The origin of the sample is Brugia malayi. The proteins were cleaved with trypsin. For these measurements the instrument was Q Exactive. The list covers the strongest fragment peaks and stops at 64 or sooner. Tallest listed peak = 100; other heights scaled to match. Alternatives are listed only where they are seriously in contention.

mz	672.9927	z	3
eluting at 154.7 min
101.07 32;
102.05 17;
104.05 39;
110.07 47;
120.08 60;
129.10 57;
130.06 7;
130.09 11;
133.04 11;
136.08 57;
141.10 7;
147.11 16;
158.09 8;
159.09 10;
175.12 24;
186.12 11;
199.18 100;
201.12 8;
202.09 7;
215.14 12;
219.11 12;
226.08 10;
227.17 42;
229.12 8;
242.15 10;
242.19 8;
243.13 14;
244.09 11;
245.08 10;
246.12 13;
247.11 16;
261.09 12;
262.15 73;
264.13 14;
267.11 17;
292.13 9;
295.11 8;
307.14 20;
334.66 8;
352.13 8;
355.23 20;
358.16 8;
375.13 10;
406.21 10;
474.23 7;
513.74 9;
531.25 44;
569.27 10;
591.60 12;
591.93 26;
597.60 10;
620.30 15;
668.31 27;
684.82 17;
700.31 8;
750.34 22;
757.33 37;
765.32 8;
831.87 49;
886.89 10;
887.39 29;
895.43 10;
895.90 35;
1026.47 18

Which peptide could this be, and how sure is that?
LIQYMENVMNIHGPDSR
Conf.: 99%

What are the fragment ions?
199.18 (a2), 262.15 (y2), 136.08 (imm. Y), 831.87 (y14^2+), 110.07 (imm. H), 531.25 (y5), 227.17 (b2), 104.05 (imm. M), 895.90 (y15^2+), 101.07 (imm. Q), 887.39 (y15-17^2+), 668.31 (y6), 175.12 (y1), 750.34 (y13^2+), 355.23 (b3), 1026.47 (y9), 684.82 (y12^2+), 102.05 (imm. E), 267.11 (int. YM-28), 620.30 (y11^2+), 264.13 (int. QY-28), 261.09 (int. ME), 244.09 (int. EN), 242.15 (int. IQ), 375.13 (int. MEN), 886.89 (y15-18^2+), 597.60 (y15^3+), 226.08 (int. EN-18), 895.43 (y8), 513.74 (y9^2+), 292.13 (int. QY), 158.09 (y1-17), 295.11 (int. YM), 334.66 (y6^2+), 474.23 (y4)
Looks chimeric with: LIIDEFDDDAIGMYVC[+57.0215]K/3 at m/z 672.98, with 147.11 (y1), 307.14 (y2), 406.21 (y3), 569.27 (y4), 700.31 (y5), 757.33 (y6)